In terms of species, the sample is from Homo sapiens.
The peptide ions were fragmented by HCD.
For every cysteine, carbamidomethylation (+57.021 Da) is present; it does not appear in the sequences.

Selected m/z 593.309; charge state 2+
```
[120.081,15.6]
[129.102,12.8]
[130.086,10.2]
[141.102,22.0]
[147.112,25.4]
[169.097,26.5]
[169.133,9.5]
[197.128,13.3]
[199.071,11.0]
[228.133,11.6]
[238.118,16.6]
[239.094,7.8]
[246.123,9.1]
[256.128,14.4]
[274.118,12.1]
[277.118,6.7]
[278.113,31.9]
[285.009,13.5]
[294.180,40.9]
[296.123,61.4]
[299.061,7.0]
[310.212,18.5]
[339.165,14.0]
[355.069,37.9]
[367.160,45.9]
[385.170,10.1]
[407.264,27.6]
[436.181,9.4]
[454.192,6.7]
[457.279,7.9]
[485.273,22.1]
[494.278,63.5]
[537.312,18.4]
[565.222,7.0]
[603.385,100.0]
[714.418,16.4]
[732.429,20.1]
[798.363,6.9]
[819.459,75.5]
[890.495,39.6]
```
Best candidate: [-17.0265]-QSPASEPVLFK - firm, 99%
Modified residues: cyclisation to pyroglutamate on the N-terminus
Molecular formula: C55H84N12O17
Share of listed intensity explained: 86%
Backbone bonds with an ion: 8 of 10
Source protein: Fibronectin type III domain-containing protein 5 (FNDC5, Q8NAU1)
Taxon: Homo sapiens
Stretches of unproven order: Q1-S2, P7-V8
Explained peaks:
| m/z | ion |
|---|---|
| 147.112 | y1 |
| 294.180 | y2 |
| 407.264 | y3 |
| 603.385 | y5 |
| 732.429 | y6 |
| 819.459 | y7 |
| 890.495 | y8 |
| 494.278 | y9²⁺ |
| 199.071 | b2 |
| 296.123 | b3 |
| 367.160 | b4 |
| 454.192 | b5 |
| 129.102 | y1-H2O |
| 130.086 | y1-NH3 |
| 714.418 | y6-H2O |
| 485.273 | y9-H2O²⁺ |
| 278.113 | b3-H2O |
| 436.181 | b5-H2O |
| 565.222 | b6-H2O |
| 339.165 | a4 |
| 141.102 | internal PA-CO |
| 169.097 | internal PA |
| 169.133 | internal PV-CO |
| 197.128 | internal PV |
| 238.118 | internal SPA-H2O |
| 256.128 | internal SPA |
| 310.212 | internal PVL |
| 385.170 | internal PASE |
| 457.279 | internal PVLF |
| 120.081 | immonium F |